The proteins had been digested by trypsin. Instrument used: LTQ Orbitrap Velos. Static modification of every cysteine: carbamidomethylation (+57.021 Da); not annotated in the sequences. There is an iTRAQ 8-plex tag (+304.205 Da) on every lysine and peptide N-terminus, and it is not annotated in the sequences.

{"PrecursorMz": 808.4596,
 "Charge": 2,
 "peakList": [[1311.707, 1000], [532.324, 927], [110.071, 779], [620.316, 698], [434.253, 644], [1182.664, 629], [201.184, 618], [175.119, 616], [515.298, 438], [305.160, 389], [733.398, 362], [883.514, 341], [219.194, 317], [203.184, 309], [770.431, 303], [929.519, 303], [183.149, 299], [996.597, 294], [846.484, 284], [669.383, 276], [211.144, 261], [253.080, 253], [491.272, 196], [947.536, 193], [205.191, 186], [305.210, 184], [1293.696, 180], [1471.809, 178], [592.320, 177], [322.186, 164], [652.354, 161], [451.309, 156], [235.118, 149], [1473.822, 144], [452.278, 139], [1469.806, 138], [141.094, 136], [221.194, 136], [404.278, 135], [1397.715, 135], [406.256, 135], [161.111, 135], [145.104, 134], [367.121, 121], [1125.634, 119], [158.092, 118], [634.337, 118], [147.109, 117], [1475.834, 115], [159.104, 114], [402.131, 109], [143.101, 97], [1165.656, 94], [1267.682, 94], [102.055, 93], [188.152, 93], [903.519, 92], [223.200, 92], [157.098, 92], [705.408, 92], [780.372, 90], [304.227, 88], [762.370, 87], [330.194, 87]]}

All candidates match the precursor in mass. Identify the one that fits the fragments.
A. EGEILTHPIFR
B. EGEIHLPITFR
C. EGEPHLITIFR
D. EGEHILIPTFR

The answer is EGEILTHPIFR, option A. Matched b and y ions: 15 for A, 10 for B, 8 for C and 8 for D.

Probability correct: 0.99
What each peak is: E immonium = 102.055, H immonium = 110.071, y(1)-NH3+ = 158.092, y(1)+ = 175.119, int. PI-CO = 183.149, int. PI = 211.144, int. HP = 235.118, y(2)-NH3+ = 305.160, tag ion = 305.210, y(2)+ = 322.186, a(1)+ = 406.256, b(1)+ = 434.253, b(2)+ = 491.272, y(4)-NH3+ = 515.298, y(4)+ = 532.324, a(3)+ = 592.320, b(3)+ = 620.316, y(5)-NH3+ = 652.354, y(5)+ = 669.383, a(4)+ = 705.408, b(4)+ = 733.398, y(6)+ = 770.431, b(5)+ = 846.484, y(7)+ = 883.514, b(6)-H2O+ = 929.519, b(6)+ = 947.536, y(8)+ = 996.597, y(9)+ = 1125.634, y(10)+ = 1182.664